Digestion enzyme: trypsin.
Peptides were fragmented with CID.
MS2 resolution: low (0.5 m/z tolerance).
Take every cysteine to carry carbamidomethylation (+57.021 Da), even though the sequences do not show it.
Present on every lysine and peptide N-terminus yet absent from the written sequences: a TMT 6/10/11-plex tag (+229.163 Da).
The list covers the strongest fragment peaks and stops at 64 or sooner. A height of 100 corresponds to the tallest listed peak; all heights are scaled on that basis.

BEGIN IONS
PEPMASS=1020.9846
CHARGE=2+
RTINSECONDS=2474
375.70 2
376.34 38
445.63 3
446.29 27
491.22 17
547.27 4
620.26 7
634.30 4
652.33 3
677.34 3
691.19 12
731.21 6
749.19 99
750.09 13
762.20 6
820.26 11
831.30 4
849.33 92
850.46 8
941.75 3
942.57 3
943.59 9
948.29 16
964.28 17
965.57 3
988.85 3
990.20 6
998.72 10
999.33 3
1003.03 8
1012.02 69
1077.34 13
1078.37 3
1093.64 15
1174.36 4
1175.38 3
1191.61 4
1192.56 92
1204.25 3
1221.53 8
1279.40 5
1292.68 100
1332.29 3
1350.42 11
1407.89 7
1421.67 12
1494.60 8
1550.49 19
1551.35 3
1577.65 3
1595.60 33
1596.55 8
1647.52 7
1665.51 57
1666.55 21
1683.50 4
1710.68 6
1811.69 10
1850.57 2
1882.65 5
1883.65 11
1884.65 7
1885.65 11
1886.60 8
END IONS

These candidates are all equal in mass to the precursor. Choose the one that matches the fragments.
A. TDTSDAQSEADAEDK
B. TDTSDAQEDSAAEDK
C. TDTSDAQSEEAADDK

B (TDTSDAQEDSAAEDK).

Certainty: 0.99
Assigned peaks:
376.34: y1
446.29: b2
491.22: y2
620.26: y3
634.30: b4
691.19: y4
731.21: b5-H2O
749.19: b5
750.09: b5 M+1
762.20: y5
820.26: b6
831.30: y6-H2O
849.33: y6
850.46: y6 M+1
948.29: b7
964.28: y7
1012.02: p-H2O 2+
1077.34: b8
1078.37: b8 M+1
1093.64: y8
1174.36: b9-H2O
1192.56: b9
1221.53: y9
1279.40: b10
1292.68: y10
1332.29: b11-H2O
1350.42: b11
1421.67: b12
1494.60: y12
1550.49: b13
1551.35: b13 M+1
1577.65: y13-H2O
1595.60: y13
1596.55: y13 M+1
1647.52: b14-H2O
1665.51: b14
1666.55: b14 M+1
1710.68: y14